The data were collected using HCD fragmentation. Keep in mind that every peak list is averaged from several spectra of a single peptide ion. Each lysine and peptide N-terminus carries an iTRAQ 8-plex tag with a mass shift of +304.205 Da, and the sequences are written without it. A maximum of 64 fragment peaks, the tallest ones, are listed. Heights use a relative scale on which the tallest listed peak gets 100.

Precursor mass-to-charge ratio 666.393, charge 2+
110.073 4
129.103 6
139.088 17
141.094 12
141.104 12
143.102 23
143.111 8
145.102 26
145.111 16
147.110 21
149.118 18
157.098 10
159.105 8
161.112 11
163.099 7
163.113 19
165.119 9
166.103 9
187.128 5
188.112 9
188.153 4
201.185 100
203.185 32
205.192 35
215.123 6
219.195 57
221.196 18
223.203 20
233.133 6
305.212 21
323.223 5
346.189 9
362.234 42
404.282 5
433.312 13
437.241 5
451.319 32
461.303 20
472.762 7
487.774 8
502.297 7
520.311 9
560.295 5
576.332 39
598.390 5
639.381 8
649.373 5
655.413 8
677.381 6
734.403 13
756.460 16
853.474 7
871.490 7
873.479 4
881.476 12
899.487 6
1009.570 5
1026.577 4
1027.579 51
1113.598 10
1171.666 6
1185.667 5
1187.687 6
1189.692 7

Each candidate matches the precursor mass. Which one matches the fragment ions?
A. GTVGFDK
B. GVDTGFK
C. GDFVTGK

Candidate B.

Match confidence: 0.99
Ion assignments:
whole tag 305.21
b1 362.23
a2 433.31
y1 451.32
b2 461.30
b3 576.33
y2 598.39
y3 655.41
b4 677.38
b5 734.40
y4 756.46
y5-H2O 853.47
y5 871.49
b6 881.48